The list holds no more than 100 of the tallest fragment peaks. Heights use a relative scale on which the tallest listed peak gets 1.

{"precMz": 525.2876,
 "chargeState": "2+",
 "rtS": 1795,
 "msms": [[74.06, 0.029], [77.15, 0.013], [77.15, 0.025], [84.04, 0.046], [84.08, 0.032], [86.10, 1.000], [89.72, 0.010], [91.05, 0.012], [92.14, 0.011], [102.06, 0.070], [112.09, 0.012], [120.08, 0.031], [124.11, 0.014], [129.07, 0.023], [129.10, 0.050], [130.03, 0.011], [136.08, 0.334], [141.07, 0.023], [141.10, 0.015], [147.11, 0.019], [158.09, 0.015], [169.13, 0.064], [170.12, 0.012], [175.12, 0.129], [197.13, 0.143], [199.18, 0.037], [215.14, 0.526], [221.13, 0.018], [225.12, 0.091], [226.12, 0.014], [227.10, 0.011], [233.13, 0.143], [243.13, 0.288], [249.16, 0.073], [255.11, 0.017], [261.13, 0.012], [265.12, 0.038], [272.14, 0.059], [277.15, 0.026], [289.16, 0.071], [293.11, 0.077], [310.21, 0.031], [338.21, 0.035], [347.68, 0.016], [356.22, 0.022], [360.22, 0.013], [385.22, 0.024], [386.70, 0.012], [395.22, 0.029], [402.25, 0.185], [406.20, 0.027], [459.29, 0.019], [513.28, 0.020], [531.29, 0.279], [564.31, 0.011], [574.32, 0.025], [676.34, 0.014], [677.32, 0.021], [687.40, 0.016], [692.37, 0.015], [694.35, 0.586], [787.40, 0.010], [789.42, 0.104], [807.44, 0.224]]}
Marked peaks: 175.12 (y1), 289.16 (y2), 402.25 (y3), 531.29 (y4), 694.35 (y5), 347.68 (y5²⁺), 807.44 (y6), 243.13 (b2), 356.22 (b3), 158.09 (y1-NH3), 272.14 (y2-NH3), 385.22 (y3-NH3), 513.28 (y4-H2O), 676.34 (y5-H2O), 677.32 (y5-NH3), 789.42 (y6-H2O), 395.22 (y6-H2O²⁺), 225.12 (b2-H2O), 338.21 (b3-H2O), 102.06 (a1), 215.14 (a2), 249.16 (IY-CO internal), 265.12 (YE-CO internal), 277.15 (IY internal), 293.11 (YE internal), 406.20 (IYE internal), 84.04 (immonium E-H2O), 86.10 (immonium L/I), 112.09 (immonium R-NH3), 136.08 (immonium Y)
Best match: ELIYEINR (confident)
Share of listed intensity explained: 83%; Bonds covered: 6 of 7; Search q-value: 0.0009; Protein: Proposed homoserine kinase (Cthe_1292, A3DEZ5); Residues: 127-134; Protein's organism: Acetivibrio thermocellus; Residues whose order the peaks leave open: E1-L2

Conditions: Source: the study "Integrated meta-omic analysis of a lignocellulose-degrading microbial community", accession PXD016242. Conditions of this sample: organism: SEM1b microbial consortium (Ruminiclostridium thermocellum, Coprothermobacter proteolyticus, Methanothermobacter thermautotrophicus and others); material: cells from culture; medium: spruce cellulose medium; time: 23 h. Protein digestion was performed with trypsin. The spectra come from Q Exactive, and fragmentation was by HCD.